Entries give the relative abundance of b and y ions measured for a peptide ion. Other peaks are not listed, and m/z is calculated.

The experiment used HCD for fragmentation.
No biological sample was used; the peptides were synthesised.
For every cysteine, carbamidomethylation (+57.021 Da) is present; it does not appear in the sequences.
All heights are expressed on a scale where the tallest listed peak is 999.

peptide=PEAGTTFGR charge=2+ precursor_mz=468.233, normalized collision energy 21
175.119 4 y1
227.103 558 b2
232.140 16 y2
298.140 170 b3
355.161 25 b4
379.209 29 y3
456.209 25 b5
480.257 86 y4
557.257 5 b6
581.304 58 y5
638.326 266 y6
709.363 999 y7
838.405 312 y8

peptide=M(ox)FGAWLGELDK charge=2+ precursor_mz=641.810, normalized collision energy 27
147.113 99 y1
262.140 197 y2
295.111 646 b2
352.133 436 b3
375.224 198 y3
423.170 299 b4
430.729 19 y7²⁺
466.248 3 y8²⁺
494.759 3 y9²⁺
504.266 69 y4
561.288 755 y5
568.293 19 y10²⁺
609.249 118 b5
674.372 544 y6
722.333 82 b6
779.354 13 b7
860.451 595 y7
908.397 29 b8
931.488 249 y8
988.510 999 y9
1021.481 13 b9
1135.578 158 y10

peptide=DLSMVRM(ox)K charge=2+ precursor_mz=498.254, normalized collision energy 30
147.113 51 y1
229.118 392 b2
294.148 15 y2
316.150 178 b3
340.683 69 y5²⁺
384.199 502 y6²⁺
440.741 229 y7²⁺
450.249 112 y3
546.259 8 b5
549.318 217 y4
680.358 269 y5
702.360 43 b6
767.390 999 y6
849.396 10 b7